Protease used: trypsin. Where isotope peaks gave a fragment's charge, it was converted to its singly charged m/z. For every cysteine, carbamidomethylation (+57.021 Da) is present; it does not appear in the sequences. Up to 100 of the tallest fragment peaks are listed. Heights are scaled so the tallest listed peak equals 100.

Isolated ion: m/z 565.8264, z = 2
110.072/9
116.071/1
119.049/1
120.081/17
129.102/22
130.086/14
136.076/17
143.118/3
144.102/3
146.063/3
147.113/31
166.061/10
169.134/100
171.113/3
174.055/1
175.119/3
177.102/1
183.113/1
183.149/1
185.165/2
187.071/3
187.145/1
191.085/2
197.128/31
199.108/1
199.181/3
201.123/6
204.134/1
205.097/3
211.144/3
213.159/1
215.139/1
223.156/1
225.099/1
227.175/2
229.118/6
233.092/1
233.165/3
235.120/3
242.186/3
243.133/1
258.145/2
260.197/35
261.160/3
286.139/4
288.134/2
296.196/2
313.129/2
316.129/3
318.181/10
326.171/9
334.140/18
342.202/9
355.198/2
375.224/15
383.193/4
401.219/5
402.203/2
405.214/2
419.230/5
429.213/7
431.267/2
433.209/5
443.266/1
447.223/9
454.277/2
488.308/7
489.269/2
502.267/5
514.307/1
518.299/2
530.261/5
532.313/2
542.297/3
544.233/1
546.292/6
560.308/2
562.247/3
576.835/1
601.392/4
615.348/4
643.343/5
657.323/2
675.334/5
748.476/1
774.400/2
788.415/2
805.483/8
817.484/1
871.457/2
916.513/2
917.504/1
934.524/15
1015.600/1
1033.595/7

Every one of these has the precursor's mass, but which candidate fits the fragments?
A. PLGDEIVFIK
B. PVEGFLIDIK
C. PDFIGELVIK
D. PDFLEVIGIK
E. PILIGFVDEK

B.

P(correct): 99%
Ions assigned: 120.081 -> imm F; 129.102 -> y1-H2O; 130.086 -> y1-NH3; 147.113 -> y1; 169.134 -> a2; 177.102 -> internal GF-CO; 187.071 -> internal EG; 197.128 -> b2; 199.181 -> internal LI-CO; 201.123 -> internal VE-CO; 205.097 -> internal GF; 227.175 -> internal LI; 229.118 -> internal VE; 233.165 -> internal FL-CO; 242.186 -> y2-H2O; 260.197 -> y2; 261.160 -> internal FL; 286.139 -> internal VEG; 316.129 -> internal EGF-H2O; 318.181 -> internal GFL; 326.171 -> b3; 334.140 -> internal EGF; 342.202 -> internal LID; 355.198 -> a4; 375.224 -> y3; 383.193 -> b4; 431.267 -> internal GFLI; 433.209 -> internal VEGF; 447.223 -> internal EGFL; 488.308 -> y4; 489.269 -> internal FLID; 502.267 -> a5; 530.261 -> b5; 601.392 -> y5; 615.348 -> a6; 643.343 -> b6; 805.483 -> y7; 871.457 -> b8; 916.513 -> y8-H2O; 917.504 -> y8-NH3; 934.524 -> y8; 1033.595 -> y9